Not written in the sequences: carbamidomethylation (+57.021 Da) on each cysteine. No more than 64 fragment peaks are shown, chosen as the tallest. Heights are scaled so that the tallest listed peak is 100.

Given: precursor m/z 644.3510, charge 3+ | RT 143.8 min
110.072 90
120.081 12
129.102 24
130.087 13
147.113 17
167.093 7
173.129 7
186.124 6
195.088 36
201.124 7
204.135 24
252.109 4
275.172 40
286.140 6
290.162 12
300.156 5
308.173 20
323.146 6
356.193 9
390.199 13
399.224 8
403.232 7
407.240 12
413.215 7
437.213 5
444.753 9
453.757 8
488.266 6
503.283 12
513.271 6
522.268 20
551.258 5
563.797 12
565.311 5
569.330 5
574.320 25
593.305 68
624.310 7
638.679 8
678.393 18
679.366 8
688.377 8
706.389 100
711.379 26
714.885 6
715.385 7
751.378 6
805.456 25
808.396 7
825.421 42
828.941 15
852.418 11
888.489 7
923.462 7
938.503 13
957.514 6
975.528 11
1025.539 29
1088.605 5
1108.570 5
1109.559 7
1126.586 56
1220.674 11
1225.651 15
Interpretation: HGLVDALVTSINHALDAGK [confident]
Molecular formula: C84H139N25O27
Calculated mass: 1930.0272 Da
Precursor mass error: +2.0 ppm
Cleavages seen: 17 of 18
Protein: Plakophilin-3 (PKP3, Q9Y446)
Location: 500-518
Interpreted peaks:
706.39 → b7+
110.07 → immonium H
593.31 → b6+
1126.59 → y11+
825.42 → y8+
275.17 → y3+
195.09 → b2+
1025.54 → y10+
711.38 → y7+
574.32 → y6+
805.46 → b8+
204.14 → y2+
129.10 → y1-H2O+
522.27 → b5+
308.17 → b3+
678.39 → a7+
147.11 → y1+
828.94 → b16++
1225.65 → y12+
938.50 → y9+
130.09 → y1-NH3+
390.20 → y4+
563.80 → y11++
290.16 → b3-H2O+
503.28 → y5+
407.24 → b4+
975.53 → b10-H2O+
1220.67 → b12+
356.19 → y7++
444.75 → b9-H2O++
453.76 → b9++
679.37 → b13++
638.68 → parent-NH3+++
399.22 → int. LVDA
688.38 → b7-H2O+
201.12 → int. VT
413.22 → y8++
173.13 → int. VT-CO
808.40 → y8-NH3+
888.49 → b9-H2O+
403.23 → b8++
715.39 → b14++ isotope
167.09 → a2+
1109.56 → y11-NH3+
714.89 → b14++
488.27 → b10-H2O++
323.15 → int. NHA
186.12 → y2-H2O+
286.14 → int. VDA
513.27 → y10++
565.31 → a6+
1108.57 → y11-H2O+
300.16 → int. DAL
1088.61 → b11-H2O+
437.21 → int. HALD
252.11 → int. NH

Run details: The analysed material came from Homo sapiens. Experimental condition: material: stimulated saliva; extract: LysC and trypsin digest; method: nano-LC C18 reversed phase, Q Exactive HF, top12 DDA HCD. Acquired with HCD fragmentation.